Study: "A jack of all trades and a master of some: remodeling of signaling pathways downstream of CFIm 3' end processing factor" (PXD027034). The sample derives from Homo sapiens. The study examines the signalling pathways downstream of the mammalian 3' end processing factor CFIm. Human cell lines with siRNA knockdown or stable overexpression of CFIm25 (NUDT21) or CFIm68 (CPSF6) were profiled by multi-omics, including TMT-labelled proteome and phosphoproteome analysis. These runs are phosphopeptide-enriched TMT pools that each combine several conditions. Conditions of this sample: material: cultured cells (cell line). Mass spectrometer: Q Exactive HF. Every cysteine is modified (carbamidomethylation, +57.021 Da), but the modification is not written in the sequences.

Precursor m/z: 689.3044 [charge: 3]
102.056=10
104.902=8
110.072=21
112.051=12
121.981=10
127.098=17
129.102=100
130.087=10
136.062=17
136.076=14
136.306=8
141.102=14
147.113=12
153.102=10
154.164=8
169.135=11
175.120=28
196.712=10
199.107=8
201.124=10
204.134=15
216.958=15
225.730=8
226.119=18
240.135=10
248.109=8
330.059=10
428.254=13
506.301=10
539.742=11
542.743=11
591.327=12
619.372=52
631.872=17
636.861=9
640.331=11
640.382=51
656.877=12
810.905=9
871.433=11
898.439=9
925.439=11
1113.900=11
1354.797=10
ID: unassigned
Observed mass: 2064.891 Da